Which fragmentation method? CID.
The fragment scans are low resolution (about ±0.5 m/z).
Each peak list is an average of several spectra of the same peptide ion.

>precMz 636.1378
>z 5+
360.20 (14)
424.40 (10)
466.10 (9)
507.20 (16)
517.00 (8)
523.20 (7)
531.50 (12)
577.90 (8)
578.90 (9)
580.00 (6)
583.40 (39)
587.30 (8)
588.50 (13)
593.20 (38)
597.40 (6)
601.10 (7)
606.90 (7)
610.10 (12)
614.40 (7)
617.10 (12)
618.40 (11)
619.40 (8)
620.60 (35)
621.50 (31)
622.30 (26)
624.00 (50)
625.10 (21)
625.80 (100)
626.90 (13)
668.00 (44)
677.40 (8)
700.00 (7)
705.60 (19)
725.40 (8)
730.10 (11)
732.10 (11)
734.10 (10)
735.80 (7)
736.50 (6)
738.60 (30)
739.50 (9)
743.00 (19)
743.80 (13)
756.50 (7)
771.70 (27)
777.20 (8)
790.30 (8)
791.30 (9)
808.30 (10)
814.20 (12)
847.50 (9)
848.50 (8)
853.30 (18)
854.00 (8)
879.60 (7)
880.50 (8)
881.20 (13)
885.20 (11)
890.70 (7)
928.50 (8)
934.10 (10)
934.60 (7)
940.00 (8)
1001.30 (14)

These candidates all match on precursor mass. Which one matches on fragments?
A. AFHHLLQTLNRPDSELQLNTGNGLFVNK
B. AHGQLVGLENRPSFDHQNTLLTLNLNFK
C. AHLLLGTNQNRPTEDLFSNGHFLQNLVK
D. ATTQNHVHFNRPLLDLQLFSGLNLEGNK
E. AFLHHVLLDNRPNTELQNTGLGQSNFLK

Select A (AFHHLLQTLNRPDSELQLNTGNGLFVNK). A count of matched b and y ions gives 22 for A, 13 for B, 9 for C, 2 for D and 7 for E.

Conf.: almost certain, 99%
Peak identities: 360.20: y3; 424.40: b7^2+; 507.20: y4; 531.50: b9^2+; 588.50: b10^2+; 620.60: y5; 668.00: b17^3+ or y18^3+; 677.40: y6; 791.30: y7; 847.50: b7; 880.50: b15^2+